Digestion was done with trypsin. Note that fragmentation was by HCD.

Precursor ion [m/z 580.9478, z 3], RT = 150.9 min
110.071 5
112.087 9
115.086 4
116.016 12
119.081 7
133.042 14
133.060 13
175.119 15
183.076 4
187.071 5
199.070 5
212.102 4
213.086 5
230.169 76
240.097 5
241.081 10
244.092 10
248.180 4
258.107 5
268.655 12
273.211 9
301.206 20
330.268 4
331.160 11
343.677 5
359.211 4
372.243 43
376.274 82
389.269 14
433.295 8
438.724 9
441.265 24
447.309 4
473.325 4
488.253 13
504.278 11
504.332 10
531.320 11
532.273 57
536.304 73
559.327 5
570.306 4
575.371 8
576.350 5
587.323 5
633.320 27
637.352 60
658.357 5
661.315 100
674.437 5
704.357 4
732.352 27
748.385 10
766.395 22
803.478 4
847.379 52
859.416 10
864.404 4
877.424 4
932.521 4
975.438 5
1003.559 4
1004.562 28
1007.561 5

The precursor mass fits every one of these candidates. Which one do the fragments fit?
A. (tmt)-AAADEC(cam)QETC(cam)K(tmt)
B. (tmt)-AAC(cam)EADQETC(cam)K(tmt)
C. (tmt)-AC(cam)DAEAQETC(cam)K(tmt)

Pick B, (tmt)-AAC(cam)EADQETC(cam)K(tmt).

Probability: 99%
Interpreted peaks: imm. C(cam) 133.04 | int(AD) 187.07 | tag ion 230.17 | int(QE-H2O) 240.10 | int(DQ) 244.09 | int(QE) 258.11 | y2^2 268.66 | a1 273.21 | b1 301.21 | b2 372.24 | y1 376.27 | y5-H2O^2 438.72 | a3 504.28 | b3 532.27 | y2 536.30 | a4 633.32 | y3 637.35 | b4 661.32 | a5 704.36 | b5 732.35 | y4-H2O 748.39 | y4 766.40 | b6 847.38 | y5-NH3 877.42 | b7 975.44